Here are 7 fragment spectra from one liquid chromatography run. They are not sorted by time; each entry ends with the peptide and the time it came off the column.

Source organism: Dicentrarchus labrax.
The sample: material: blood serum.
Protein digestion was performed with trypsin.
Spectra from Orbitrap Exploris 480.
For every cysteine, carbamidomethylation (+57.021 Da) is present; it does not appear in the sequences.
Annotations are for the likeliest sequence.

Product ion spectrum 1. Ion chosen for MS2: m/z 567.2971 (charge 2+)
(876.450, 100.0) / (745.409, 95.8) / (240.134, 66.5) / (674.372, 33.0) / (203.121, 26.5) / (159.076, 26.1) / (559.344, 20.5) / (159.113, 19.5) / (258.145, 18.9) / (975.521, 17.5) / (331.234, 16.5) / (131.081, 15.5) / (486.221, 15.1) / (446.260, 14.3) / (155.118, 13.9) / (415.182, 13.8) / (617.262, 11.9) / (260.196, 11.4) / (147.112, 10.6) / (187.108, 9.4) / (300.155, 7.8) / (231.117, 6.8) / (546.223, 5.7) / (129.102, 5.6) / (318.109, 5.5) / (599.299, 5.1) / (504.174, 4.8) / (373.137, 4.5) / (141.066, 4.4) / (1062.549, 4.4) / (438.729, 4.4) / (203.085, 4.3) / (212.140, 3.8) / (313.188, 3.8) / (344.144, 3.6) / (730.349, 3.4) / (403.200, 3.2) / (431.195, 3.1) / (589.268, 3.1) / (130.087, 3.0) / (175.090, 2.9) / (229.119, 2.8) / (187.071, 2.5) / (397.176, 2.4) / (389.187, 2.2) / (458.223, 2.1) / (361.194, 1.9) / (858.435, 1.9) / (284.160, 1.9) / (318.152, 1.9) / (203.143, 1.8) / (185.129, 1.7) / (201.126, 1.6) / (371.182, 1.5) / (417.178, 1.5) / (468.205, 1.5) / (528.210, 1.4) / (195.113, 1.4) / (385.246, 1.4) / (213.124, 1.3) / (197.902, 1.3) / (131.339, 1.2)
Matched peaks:
129.10: y1-H2O
130.09: y1-NH3
131.08: a2
141.07: b2-H2O
147.11: y1
159.08: b2
159.11: internal SV-CO
175.09: internal MA-CO
185.13: internal AL
187.07: internal AD
187.11: internal SV
203.09: internal MA
203.12: internal VM-CO
229.12: internal DI
231.12: internal VM
240.13: b3-H2O
258.15: b3
260.20: y2
300.16: internal ADI
318.11: internal MAD
331.23: y3
344.14: internal DID
389.19: b4
415.18: internal ADID
417.18: internal VMAD
431.20: internal MADI
438.73: y8 2+
446.26: y4
559.34: y5
674.37: y6
745.41: y7
858.44: y8-H2O
876.45: y8
975.52: y9
1062.55: y10
Call: ASVMADIDALK (confident, 99%)
Eluted at 63.5 min

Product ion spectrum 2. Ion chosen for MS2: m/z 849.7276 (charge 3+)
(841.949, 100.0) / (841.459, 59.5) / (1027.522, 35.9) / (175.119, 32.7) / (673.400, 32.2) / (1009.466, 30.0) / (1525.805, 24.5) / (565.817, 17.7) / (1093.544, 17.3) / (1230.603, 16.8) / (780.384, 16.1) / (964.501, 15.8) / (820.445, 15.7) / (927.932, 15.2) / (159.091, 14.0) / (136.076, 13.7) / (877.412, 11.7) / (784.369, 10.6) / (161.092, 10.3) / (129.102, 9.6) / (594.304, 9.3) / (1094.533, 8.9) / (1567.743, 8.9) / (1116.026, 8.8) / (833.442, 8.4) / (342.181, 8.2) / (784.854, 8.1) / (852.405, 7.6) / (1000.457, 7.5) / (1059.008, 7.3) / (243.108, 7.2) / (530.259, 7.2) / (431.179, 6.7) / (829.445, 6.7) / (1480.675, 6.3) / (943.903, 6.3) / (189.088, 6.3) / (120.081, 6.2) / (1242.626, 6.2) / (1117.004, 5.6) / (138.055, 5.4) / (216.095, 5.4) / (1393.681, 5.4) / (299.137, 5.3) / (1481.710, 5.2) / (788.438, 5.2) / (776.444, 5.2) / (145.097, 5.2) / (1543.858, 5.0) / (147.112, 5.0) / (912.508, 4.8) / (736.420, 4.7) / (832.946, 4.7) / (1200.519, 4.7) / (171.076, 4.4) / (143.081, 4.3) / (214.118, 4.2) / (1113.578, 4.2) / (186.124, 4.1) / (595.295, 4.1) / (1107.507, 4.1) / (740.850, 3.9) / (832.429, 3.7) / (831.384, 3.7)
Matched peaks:
136.08: immonium Y
159.09: immonium W
161.09: a2
171.08: b2-H2O
175.12: y1
189.09: b2
299.14: b3-H2O
342.18: internal QNV
530.26: b5
594.30: y4
740.85: y11 2+
780.38: y5
784.37: y12 2+
877.41: y13 2+
927.93: y14 2+
964.50: y7
1000.46: y15-H2O 2+
1009.47: y15 2+
1059.01: y16 2+
1093.54: y8
1107.51: y17-NH3 2+
1116.03: y17 2+
1230.60: y9
1393.68: y10
1567.74: y12
Call: TSQNVYTWSSYHELAWYQQR (confident, 99%)
Eluted at 70.9 min

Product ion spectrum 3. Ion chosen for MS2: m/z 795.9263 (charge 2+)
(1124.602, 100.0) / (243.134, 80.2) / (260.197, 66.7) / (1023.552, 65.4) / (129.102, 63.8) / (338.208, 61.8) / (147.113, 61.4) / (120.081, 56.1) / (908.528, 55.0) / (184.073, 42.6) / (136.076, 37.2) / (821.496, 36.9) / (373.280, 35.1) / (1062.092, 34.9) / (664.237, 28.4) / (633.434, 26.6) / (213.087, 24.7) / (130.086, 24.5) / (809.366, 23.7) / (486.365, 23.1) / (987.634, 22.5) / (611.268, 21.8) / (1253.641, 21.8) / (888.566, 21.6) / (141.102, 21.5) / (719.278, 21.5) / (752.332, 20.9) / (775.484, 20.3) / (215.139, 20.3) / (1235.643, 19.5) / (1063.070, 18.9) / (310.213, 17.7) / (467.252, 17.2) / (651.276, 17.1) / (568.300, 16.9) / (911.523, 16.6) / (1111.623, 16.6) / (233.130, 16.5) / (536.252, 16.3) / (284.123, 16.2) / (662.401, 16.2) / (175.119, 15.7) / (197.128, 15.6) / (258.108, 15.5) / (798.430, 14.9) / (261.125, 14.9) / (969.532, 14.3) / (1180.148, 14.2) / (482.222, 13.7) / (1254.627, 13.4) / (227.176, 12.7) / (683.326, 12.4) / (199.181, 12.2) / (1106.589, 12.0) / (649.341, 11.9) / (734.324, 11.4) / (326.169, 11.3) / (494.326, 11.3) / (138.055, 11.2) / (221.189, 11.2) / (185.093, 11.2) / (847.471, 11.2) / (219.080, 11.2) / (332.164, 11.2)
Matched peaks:
120.08: immonium F
129.10: y1-H2O
130.09: y1-NH3
147.11: y1
197.13: a2
199.18: internal LL-CO
215.14: internal LE-CO
227.18: internal LL
243.13: internal LE
260.20: y2
310.21: a3
338.21: b3
373.28: y3
467.25: b4
486.37: y4
568.30: b5
633.43: y5
683.33: b6
809.37: b8-H2O
821.50: y7
908.53: y8
1023.55: y9
1106.59: y10-H2O
1124.60: y10
1235.64: y11-H2O
1253.64: y11
Call: (-17.03)-QLLETDSGMFLILK (confident, 99%)
Eluted at 100.0 min

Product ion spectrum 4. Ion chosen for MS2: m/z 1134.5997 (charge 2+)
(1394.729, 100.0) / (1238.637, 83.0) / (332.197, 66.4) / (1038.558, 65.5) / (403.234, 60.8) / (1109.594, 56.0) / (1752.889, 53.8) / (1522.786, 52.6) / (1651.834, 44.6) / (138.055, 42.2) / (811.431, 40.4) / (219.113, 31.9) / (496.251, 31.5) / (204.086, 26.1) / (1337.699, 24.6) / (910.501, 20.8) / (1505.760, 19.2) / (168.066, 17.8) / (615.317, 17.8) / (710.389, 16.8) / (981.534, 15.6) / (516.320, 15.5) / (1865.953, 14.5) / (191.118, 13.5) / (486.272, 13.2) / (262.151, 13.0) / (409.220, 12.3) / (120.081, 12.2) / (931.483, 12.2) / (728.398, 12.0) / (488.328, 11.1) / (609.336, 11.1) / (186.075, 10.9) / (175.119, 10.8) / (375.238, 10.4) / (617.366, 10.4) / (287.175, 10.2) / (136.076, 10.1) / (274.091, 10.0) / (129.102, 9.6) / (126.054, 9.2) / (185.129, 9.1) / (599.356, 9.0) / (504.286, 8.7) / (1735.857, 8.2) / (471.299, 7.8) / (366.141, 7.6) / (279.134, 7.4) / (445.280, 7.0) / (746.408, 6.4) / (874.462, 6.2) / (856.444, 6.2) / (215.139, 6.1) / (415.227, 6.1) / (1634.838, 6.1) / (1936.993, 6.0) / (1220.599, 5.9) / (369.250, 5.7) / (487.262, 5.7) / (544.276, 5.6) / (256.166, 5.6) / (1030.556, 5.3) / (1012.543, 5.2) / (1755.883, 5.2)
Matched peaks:
120.08: immonium F
175.12: y1
185.13: internal LA
191.12: a2
215.14: internal LT
219.11: b2
262.15: y2
332.20: b3
375.24: a4
403.23: b4
409.22: y3
445.28: internal FLAL
496.25: y4
516.32: b5
599.36: b6-H2O
609.34: y5
617.37: b6
710.39: y6
728.40: b7-H2O
746.41: b7
811.43: y7
874.46: b8
910.50: y8
931.48: b9
981.53: y9
1012.54: b10-H2O
1030.56: b10
1038.56: y10
1109.59: y11
1238.64: y12
1337.70: y13
1394.73: y14
1505.76: y15-NH3
1522.79: y15
1651.83: y16
1735.86: y17-NH3
1752.89: y17
1865.95: y18
1936.99: y19
Call: AFLALTEQGVEAGAVTTLSFSR (confident, 99%)
Eluted at 96.3 min

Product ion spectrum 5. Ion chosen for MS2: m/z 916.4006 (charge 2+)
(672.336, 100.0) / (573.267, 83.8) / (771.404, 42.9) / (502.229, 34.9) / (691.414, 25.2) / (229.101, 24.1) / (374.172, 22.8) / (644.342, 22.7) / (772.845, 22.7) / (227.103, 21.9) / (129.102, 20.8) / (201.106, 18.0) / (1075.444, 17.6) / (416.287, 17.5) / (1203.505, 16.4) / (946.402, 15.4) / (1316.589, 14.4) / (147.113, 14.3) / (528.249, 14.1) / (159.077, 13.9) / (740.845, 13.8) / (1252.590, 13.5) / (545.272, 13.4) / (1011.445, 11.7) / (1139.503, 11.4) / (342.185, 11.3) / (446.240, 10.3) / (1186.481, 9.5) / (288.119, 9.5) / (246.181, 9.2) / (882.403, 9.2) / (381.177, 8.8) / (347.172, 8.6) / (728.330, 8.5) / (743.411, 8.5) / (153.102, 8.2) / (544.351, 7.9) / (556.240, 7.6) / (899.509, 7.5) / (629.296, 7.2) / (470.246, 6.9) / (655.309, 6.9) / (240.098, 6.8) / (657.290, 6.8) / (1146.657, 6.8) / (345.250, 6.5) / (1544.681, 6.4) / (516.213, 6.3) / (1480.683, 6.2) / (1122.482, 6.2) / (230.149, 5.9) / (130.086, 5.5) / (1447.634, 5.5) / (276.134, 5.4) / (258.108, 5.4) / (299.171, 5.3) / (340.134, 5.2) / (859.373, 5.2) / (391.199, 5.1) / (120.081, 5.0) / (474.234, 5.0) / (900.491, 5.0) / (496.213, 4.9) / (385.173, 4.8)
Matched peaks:
120.08: immonium F
129.10: y1-H2O
130.09: y1-NH3
147.11: y1
159.08: b2
230.15: y2-CH4SO
288.12: b3
342.19: internal PML
381.18: y3
385.17: b4
470.25: internal PMLQ
516.21: b5
528.25: y4
629.30: b6
657.29: y5
728.33: y6
740.85: y13-CH4SO 2+
772.85: y13 2+
859.37: y7
882.40: y8-CH4SO
946.40: y8
1011.45: y9-CH4SO
1075.44: y9
1139.50: y10-CH4SO
1186.48: y10-NH3
1203.51: y10
1252.59: y11-CH4SO
1316.59: y11
1447.63: y12
1480.68: y13-CH4SO
1544.68: y13
Call: TGEPMLQESMAEFSM(+15.99)K (confident, 99%)
Eluted at 70.4 min

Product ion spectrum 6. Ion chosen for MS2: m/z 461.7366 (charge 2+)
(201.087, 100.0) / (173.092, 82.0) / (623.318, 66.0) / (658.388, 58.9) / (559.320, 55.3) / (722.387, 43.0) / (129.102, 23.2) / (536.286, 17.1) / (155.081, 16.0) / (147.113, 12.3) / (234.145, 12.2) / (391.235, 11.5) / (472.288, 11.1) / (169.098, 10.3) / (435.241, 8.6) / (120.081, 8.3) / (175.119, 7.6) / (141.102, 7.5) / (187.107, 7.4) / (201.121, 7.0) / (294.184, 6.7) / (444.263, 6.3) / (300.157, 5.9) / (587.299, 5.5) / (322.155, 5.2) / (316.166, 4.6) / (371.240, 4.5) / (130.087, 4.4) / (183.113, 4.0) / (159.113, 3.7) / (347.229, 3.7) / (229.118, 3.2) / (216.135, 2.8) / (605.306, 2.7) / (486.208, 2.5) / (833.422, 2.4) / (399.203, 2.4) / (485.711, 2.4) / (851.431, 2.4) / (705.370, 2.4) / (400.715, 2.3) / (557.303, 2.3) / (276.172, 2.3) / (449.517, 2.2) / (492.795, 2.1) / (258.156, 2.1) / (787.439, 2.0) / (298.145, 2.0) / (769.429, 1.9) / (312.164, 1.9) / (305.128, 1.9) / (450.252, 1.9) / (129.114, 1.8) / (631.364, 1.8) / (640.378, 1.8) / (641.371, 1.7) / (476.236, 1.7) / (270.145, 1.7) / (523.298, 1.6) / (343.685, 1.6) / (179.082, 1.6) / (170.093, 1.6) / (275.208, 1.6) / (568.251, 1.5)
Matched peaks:
129.11: immonium R
159.11: internal VS-CO
169.10: internal VS-H2O
173.09: a2
175.12: y1
187.11: internal VS
201.09: b2
229.12: internal EV
258.16: y2-CH4SO
300.16: b3
305.13: y2-NH3
312.16: y5 2+
322.16: y2
371.24: y3-CH4SO
435.24: y3
472.29: y4-CH4SO
536.29: y4
559.32: y5-CH4SO
605.31: y5-H2O
623.32: y5
658.39: y6-CH4SO
722.39: y6
833.42: y7-H2O
851.43: y7
Call: AEVSTLM(+15.99)R (confident, 99%)
Eluted at 21.7 min

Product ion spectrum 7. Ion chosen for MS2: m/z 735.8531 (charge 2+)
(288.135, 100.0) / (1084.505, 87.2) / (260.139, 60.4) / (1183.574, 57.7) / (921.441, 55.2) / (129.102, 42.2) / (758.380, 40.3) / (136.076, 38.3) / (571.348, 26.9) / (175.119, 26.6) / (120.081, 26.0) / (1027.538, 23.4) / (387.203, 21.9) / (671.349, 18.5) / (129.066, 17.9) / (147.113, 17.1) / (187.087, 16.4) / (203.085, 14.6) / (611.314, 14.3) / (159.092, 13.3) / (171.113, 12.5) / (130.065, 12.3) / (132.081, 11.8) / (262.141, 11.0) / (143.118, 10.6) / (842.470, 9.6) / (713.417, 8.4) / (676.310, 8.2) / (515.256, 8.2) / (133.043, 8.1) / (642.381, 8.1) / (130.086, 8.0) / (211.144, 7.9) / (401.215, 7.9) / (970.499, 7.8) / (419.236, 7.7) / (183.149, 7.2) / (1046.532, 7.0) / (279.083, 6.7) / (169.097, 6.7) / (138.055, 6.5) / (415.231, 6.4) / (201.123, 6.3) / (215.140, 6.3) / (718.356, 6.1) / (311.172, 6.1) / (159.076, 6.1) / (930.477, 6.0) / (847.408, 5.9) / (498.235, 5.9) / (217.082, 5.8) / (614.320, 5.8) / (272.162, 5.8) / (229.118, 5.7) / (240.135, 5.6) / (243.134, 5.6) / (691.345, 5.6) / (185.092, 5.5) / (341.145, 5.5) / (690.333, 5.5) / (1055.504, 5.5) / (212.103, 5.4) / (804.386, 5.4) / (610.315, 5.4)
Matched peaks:
136.08: immonium Y
159.09: immonium W
175.12: y1
212.10: internal NP
260.14: a2
288.14: b2
311.17: internal VNP
341.15: internal NPE
387.20: b3
401.22: y3
498.24: y4-NH3
515.26: y4
614.32: y5
671.35: y6
758.38: y7
921.44: y8
1084.51: y9
1183.57: y10
Call: TWVYYSGVNPER (confident, 99%)
Eluted at 56.8 min